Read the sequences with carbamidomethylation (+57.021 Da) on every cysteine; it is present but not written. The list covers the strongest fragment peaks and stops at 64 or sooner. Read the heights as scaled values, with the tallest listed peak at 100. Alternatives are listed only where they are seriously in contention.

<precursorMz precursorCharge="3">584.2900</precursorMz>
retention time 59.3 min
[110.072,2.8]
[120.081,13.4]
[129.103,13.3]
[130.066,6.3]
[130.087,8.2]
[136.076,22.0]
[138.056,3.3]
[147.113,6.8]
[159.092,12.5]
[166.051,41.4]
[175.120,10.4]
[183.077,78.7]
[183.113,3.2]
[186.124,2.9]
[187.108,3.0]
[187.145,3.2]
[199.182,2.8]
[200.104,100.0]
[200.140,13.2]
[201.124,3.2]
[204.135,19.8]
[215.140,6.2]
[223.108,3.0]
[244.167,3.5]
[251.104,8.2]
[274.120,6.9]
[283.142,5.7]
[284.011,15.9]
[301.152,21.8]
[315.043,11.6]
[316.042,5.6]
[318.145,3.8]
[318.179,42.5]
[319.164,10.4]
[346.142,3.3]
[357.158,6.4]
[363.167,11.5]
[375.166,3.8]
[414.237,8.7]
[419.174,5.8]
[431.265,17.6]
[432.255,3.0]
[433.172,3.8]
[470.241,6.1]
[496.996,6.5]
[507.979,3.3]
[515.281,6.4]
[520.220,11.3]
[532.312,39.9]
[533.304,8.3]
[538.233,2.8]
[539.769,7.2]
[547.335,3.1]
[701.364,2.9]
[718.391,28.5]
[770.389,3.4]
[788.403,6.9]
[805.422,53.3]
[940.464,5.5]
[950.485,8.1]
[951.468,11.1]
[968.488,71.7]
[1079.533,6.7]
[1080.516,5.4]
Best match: ESNPRAQYSWTINGK - 99%
Formula: C76H115N23O25; Monoisotopic mass: 1749.8434 Da; Mass error: +2.7 ppm; Matched intensity: 65%; Cleavages seen: 8 of 14; Taxon: Homo sapiens; Order taken from the database: E1-Q7
Peak assignments: 200.104 (int. AQ); 968.488 (y8); 805.422 (y7); 318.179 (y3); 532.312 (y5); 718.391 (y6); 136.076 (imm. Y); 301.152 (y3-NH3); 204.135 (y2); 431.265 (y4); 129.103 (y1-H2O); 159.092 (imm. W); 363.167 (int. AQY); 951.468 (y8-NH3); 414.237 (y4-NH3); 130.087 (y1-NH3); 251.104 (int. YS); 950.485 (y8-H2O); 539.769 (y9-H2O²⁺); 274.120 (int. SW); 788.403 (y7-NH3); 147.113 (y1); 515.281 (y5-NH3); 357.158 (int. SWT-H2O); 215.140 (int. TI); 375.166 (int. SWT); 187.145 (int. TI-CO); 223.108 (int. YS-CO); 187.108 (y2-NH3); 701.364 (y6-NH3); 186.124 (y2-H2O); 538.233 (int. YSWT)

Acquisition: The sample analysed here came from Homo sapiens. Note that fragmentation was by HCD.